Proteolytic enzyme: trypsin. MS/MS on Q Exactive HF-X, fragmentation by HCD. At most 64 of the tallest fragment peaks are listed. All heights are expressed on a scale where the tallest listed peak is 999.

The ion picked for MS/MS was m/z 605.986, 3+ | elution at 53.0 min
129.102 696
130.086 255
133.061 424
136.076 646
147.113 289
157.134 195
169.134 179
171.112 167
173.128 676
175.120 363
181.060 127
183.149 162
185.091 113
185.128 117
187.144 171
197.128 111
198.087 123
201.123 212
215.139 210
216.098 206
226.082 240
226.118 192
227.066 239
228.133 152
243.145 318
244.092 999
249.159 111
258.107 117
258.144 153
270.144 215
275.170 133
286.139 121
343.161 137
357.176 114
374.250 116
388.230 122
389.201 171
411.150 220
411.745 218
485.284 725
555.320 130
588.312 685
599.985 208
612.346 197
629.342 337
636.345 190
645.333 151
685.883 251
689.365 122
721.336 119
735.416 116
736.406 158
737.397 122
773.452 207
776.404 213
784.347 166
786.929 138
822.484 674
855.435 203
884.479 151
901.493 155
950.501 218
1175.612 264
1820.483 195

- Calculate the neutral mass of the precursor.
  1814.936 Da, from (m/z − 1.00728) × 3.

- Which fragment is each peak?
  147.113 y(1)
275.170 y(2)
773.452 y(6)
629.342 y(10)++
685.883 y(11)++
736.406 y(12)++
786.929 y(13)++
244.092 b(2)
129.102 y(1)-H2O
130.086 y(1)-NH3
258.144 y(2)-NH3
884.479 y(7)-NH3
226.082 b(2)-H2O
227.066 b(2)-NH3
784.347 b(7)-H2O
216.098 a(2)
599.985 precursor-H2O+++
357.176 internal LNE

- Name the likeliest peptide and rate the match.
  - QDTTLNELQEQLKQK [0.99]

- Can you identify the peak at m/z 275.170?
  Ion: y(2). m/z: 275.170. Corresponds to the last 2 residues (QK), charge 1+.